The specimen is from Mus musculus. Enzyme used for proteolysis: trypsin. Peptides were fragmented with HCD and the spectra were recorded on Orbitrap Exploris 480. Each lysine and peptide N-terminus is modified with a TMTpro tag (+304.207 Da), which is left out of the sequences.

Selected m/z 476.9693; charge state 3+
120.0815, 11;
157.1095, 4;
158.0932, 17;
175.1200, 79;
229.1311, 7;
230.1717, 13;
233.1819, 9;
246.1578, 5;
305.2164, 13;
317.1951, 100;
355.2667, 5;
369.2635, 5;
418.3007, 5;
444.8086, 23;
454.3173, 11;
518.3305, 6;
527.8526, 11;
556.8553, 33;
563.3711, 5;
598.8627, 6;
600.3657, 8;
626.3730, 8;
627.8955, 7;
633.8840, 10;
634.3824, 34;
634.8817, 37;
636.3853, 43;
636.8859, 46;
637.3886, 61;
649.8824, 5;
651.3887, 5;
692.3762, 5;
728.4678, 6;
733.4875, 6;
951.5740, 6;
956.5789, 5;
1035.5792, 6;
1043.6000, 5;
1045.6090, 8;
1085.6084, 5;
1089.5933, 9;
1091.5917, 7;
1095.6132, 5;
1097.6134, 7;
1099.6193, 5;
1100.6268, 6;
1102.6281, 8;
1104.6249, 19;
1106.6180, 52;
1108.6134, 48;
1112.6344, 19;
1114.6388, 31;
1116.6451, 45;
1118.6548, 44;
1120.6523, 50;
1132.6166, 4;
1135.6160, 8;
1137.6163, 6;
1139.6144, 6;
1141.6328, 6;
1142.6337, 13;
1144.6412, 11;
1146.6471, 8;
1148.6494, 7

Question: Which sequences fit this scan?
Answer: KFLDAAR (confidence 0.90)

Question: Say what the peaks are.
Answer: y(3) at 317.1951; y(1) at 175.1200; b(4)^2 at 556.8553; y(1)-NH3 at 158.0932; cleaved tag at 305.2164; imm. F at 120.0815; y(2)-NH3 at 229.1311; b(6)^2 at 627.8955; b(1)^2 at 369.2635; y(6) at 692.3762; y(2) at 246.1578; y(1)-H2O at 157.1095

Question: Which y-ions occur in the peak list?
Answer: y1, y2, y3 and y6.

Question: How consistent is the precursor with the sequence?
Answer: From the calculated m/z, 476.9655, an error of +8.0 ppm follows.